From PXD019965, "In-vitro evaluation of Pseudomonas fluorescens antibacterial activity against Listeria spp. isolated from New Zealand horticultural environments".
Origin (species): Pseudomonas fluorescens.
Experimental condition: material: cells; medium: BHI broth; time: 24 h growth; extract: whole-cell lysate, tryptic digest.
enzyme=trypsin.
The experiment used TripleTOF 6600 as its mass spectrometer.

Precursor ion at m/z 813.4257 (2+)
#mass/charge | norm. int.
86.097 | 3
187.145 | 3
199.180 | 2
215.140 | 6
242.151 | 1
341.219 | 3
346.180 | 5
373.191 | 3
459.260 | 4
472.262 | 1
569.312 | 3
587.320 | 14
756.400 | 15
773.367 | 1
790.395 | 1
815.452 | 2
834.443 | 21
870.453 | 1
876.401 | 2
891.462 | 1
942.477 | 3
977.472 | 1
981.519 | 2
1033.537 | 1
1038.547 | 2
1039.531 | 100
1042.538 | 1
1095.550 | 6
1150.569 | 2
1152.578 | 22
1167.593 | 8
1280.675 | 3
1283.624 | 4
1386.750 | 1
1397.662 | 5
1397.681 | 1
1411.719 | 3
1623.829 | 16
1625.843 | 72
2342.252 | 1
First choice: TIMLQPWPVANEAR
Est. probability: 90%
Mods: none | Elemental formula: C73H116N20O20S | Calculated mass: 1624.8395 Da | Precursor mass error: -1.7 ppm | Intensity explained: 72%
Ion assignments: 1039.531 = y9, 1625.843 = parent, 756.400 = y7, 587.320 = b5, 1167.593 = y10, 215.140 = b2, 346.180 = b3, 459.260 = b4, 187.145 = a2, 1280.675 = y11, 942.477 = y8, 1411.719 = y12, 86.097 = L/I immonium, 569.312 = b5-H2O, 373.191 = int(MLQ), 1150.569 = y10-NH3, 870.453 = b7, 242.151 = int(LQ)
Likely co-fragmented peptide: LINMGGGFPANYITR (2+), giving 341.219 = b3, 472.262 = b4, 790.395 = b8, 834.443 = y7, 981.519 = y8, 1152.578 = y11, 1283.624 = y12, 1397.662 = y13